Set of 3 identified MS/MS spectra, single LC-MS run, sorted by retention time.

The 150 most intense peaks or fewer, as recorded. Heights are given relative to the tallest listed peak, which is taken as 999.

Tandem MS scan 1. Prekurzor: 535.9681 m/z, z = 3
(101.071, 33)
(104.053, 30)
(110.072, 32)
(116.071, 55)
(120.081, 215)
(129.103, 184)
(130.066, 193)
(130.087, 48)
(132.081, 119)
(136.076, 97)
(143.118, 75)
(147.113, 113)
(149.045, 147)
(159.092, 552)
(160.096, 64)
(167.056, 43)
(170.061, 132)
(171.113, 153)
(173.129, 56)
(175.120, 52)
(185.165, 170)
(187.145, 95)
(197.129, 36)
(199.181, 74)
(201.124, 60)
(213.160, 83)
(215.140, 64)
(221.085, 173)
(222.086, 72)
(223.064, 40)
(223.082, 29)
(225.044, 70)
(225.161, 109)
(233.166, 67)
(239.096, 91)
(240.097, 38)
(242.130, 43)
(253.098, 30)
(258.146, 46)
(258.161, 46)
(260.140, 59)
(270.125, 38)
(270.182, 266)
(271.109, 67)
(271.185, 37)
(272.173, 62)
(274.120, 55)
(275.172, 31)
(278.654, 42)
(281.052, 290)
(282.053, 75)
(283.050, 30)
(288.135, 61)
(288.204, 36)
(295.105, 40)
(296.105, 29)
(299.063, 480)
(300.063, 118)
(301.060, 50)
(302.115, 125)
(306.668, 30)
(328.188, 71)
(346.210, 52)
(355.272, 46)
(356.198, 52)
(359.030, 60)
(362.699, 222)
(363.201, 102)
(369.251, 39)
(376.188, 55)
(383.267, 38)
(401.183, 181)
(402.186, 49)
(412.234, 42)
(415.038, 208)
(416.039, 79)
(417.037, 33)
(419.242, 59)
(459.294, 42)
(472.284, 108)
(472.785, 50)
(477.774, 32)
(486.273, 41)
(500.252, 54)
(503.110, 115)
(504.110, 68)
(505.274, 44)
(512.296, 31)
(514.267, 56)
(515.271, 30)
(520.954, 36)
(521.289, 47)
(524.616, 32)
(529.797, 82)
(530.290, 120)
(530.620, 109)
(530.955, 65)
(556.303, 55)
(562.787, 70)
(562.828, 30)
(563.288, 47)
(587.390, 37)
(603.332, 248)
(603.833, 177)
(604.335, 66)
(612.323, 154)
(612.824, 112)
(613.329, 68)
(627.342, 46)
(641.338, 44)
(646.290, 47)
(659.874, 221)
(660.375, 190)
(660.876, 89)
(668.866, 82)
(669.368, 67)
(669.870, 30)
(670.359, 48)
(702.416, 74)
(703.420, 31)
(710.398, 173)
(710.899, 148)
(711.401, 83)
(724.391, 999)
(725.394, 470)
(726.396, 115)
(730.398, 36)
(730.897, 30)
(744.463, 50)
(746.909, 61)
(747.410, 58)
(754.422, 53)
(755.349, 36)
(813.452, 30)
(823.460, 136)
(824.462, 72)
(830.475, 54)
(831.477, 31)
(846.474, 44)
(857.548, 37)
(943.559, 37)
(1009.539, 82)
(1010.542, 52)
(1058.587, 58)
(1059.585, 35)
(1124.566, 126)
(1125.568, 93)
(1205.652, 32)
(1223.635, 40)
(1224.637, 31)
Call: IGVIVDWVPAHFPR (confidence 0.99)
Share of listed intensity explained: 43%
Fragment matches:
110.072  H immonium
120.081  F immonium
143.118  a2
159.092  W immonium
160.096  W immonium isotope
171.113  b2
175.120  y1
270.182  b3
271.185  b3 isotope
272.173  y2
278.654  y4++
328.188  internal IVD
355.272  a4
362.699  y6++
363.201  y6++ isotope
369.251  internal GVIV
383.267  b4
401.183  internal VDW
402.186  internal VDW isotope
412.234  y7++
419.242  y3
500.252  internal VDWV
505.274  y8++
514.267  internal IVDW
515.271  internal IVDW isotope
530.290  parent-NH3+++
530.620  parent-NH3+++ isotope
530.955  parent-NH3+++ 2nd isotope
556.303  y4
562.787  y9++
563.288  y9++ isotope
612.323  y10++
612.824  y10++ isotope
613.329  y10++ 2nd isotope
627.342  y5
668.866  y11++
669.368  y11++ isotope
669.870  y11++ 2nd isotope
724.391  y6
725.394  y6 isotope
726.396  y6 2nd isotope
746.909  y13++
747.410  y13++ isotope
823.460  y7
824.462  y7 isotope
1009.539  y8
1010.542  y8 isotope
1124.566  y9
1125.568  y9 isotope
1223.635  y10
1224.637  y10 isotope
Likely also present: WTLFDLQDKLAQK [z=3] - y1 147.113, y2 275.172, b2 288.135, y3 346.210, y4 459.294, y5 587.390, y6 702.416, y7 830.475, y8 943.559, y9 1058.587, y10 1205.652

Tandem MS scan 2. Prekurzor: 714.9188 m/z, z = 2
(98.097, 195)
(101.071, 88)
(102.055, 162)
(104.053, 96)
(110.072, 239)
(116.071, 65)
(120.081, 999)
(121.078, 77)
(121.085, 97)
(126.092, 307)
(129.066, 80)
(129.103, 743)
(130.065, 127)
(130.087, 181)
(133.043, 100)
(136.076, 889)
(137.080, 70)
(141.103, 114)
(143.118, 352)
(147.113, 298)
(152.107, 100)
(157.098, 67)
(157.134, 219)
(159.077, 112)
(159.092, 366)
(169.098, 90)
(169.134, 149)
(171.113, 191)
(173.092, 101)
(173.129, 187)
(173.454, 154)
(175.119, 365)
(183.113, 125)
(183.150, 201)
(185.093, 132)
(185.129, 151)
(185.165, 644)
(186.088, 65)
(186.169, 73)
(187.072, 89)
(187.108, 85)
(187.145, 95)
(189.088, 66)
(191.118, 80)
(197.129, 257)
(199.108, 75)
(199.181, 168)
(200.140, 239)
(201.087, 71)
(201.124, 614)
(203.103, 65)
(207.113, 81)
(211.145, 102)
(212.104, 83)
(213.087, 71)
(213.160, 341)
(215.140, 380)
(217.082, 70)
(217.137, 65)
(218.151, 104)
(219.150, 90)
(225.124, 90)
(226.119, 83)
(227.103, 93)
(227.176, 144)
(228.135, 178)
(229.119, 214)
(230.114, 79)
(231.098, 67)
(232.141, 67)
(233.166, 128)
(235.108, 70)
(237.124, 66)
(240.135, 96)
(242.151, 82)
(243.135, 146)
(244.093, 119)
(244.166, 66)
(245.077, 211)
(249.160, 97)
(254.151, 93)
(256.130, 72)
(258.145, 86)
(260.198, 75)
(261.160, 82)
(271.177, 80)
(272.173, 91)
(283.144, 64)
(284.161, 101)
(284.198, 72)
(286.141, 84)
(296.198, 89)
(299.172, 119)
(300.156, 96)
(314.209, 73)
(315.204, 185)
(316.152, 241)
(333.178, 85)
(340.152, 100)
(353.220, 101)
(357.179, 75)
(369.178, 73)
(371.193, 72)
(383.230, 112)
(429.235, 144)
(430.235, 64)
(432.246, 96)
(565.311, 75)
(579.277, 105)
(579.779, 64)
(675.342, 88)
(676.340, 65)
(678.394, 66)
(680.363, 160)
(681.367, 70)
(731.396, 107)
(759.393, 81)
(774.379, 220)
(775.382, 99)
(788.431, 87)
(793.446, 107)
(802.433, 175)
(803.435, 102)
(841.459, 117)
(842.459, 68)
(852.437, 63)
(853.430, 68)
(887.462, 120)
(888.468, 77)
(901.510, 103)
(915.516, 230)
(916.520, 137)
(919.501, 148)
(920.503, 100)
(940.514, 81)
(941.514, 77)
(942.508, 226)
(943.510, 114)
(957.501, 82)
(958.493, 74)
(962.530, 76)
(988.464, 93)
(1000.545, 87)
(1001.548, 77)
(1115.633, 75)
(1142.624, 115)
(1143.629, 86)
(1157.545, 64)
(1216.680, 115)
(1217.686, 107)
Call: LVTSILADAIVDAK (confidence 0.99)
Share of listed intensity explained: 23%
Fragment matches:
129.103  y1-H2O
130.087  y1-NH3
147.113  y1
185.165  a2
186.169  a2 isotope
200.140  y2-H2O
201.124  y2-NH3
213.160  b2
218.151  y2
296.198  b3-H2O
314.209  b3
316.152  y3-NH3
333.178  y3
383.230  b4-H2O
432.246  y4
731.396  y7
802.433  y8
803.435  y8 isotope
915.516  y9
916.520  y9 isotope
1115.633  y11
1216.680  y12
1217.686  y12 isotope

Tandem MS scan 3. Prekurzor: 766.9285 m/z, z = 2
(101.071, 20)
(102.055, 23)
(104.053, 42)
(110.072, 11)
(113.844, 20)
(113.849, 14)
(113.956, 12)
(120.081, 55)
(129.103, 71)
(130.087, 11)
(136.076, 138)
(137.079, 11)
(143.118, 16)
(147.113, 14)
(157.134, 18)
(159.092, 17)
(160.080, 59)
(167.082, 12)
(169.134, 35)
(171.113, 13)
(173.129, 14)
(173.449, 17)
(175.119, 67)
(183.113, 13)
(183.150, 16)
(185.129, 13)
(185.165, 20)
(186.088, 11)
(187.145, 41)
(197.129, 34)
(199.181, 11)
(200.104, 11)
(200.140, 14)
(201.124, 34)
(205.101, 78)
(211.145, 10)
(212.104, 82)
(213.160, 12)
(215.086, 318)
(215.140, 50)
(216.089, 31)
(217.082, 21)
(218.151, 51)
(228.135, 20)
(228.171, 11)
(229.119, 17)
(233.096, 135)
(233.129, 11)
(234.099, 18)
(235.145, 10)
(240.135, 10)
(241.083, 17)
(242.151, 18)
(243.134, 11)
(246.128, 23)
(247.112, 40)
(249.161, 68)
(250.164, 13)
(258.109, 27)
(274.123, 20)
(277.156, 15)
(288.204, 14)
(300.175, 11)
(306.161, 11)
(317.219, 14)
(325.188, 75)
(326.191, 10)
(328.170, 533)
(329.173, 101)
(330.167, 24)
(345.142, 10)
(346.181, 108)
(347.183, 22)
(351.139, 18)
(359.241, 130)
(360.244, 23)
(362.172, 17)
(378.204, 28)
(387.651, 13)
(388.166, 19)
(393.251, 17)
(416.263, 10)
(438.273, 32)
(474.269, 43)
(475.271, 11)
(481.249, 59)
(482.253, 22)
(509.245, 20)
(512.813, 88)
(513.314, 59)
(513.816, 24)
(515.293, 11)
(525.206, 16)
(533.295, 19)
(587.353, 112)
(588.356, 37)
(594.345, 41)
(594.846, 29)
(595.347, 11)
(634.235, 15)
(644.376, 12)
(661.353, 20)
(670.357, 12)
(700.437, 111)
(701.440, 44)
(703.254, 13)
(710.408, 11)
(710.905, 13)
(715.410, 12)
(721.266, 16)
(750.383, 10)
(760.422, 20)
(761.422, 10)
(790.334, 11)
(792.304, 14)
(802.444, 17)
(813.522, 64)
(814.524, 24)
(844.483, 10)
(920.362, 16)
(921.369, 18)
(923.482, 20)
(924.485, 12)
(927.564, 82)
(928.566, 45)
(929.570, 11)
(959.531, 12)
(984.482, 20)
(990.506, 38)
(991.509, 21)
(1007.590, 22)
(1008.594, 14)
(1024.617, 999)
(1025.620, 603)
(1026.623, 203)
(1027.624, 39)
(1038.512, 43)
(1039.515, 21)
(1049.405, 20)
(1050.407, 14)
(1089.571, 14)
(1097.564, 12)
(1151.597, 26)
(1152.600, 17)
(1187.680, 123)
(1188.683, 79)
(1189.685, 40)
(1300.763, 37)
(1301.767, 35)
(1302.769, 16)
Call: MTLYPNLIIDALR (confidence 0.99)
Share of listed intensity explained: 78%
Fragment matches:
104.053  M immonium
136.076  Y immonium
137.079  Y immonium isotope
157.134  internal AL-CO
175.119  y1
185.129  internal AL
187.145  internal TL-CO
197.129  internal TL-H2O
200.140  internal NL-CO
201.124  internal ID-CO
205.101  a2
212.104  internal PN
215.086  b2-H2O
215.140  internal TL
216.089  b2-H2O isotope
228.135  internal NL
229.119  internal ID
233.096  b2
234.099  b2 isotope
249.161  internal LY-CO
250.164  internal LY-CO isotope
277.156  internal LY
288.204  y2
325.188  internal PNL
326.191  internal PNL isotope
328.170  b3-H2O
329.173  b3-H2O isotope
346.181  b3
347.183  b3 isotope
359.241  y3
360.244  y3 isotope
378.204  internal TLY
438.273  internal PNLI
474.269  y4
475.271  y4 isotope
481.249  a4
482.253  a4 isotope
509.245  b4
512.813  y9++
513.314  y9++ isotope
513.816  y9++ 2nd isotope
587.353  y5
588.356  y5 isotope
594.345  y10++
594.846  y10++ isotope
595.347  y10++ 2nd isotope
700.437  y6
701.440  y6 isotope
813.522  y7
814.524  y7 isotope
927.564  y8
928.566  y8 isotope
929.570  y8 2nd isotope
1007.590  y9-NH3
1008.594  y9-NH3 isotope
1024.617  y9
1025.620  y9 isotope
1026.623  y9 2nd isotope
1027.624  y9 3rd isotope
1187.680  y10
1188.683  y10 isotope
1189.685  y10 2nd isotope
1300.763  y11
1301.767  y11 isotope
1302.769  y11 2nd isotope

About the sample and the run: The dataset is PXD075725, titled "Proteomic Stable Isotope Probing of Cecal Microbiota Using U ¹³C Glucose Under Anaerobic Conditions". Experimental condition: organism: mouse cecal microbiota; treatment: 100% U-13C glucose labelling; medium: deoxygenated M9 medium with 0.3 g/L sodium thioglycolate; setting: anaerobic incubation. Cleavage enzyme: trypsin. MS2 spectra: HCD, acquired on Orbitrap Fusion Lumos.